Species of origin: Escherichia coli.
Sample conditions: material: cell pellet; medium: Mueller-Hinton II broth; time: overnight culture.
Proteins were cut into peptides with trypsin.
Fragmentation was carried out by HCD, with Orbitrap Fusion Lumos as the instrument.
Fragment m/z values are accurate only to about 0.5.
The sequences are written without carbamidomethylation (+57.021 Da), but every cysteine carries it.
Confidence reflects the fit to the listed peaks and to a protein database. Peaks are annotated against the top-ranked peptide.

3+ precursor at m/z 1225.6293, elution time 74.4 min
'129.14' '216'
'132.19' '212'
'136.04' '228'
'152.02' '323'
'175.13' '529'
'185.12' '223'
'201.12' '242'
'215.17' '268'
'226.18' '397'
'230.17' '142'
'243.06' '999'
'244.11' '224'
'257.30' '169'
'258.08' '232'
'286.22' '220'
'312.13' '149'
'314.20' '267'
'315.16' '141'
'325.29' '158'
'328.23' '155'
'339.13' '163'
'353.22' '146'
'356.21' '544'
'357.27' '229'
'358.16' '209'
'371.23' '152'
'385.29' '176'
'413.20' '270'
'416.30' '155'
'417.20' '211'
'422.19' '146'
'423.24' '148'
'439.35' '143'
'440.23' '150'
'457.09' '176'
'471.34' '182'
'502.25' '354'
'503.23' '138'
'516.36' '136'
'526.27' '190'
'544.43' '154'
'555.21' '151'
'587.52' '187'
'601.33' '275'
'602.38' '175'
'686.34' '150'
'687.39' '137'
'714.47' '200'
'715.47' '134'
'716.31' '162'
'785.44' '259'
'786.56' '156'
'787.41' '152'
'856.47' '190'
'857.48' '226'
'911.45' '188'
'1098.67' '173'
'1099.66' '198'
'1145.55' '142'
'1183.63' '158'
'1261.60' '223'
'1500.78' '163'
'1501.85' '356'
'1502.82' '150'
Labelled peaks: 152.02 y2^2, 175.13 y1, 215.17 a2, 243.06 b2, 328.23 a3, 339.13 b3-17, 356.21 b3, 413.20 y3-18, 440.23 b4-17, 457.09 b4, 502.25 y4, 503.23 y4 13C, 601.33 y5, 686.34 b6, 714.47 y6, 785.44 y7, 786.56 y7 13C, 856.47 y8, 1098.67 y10, 1500.78 y14
Best match: NQLTTQQLIN(deam)GVAGTDFMLKGETDELAALVAQQR (unlikely, 25%); NQLTTQQ(deam)LINGVAGTDFMLKGETDELAALVAQQR (unlikely, 5%); NQLTTQ(deam)QLINGVAGTDFMLKGETDELAALVAQQR (unlikely, 5%)
Positional isomers that this scan does not fully resolve.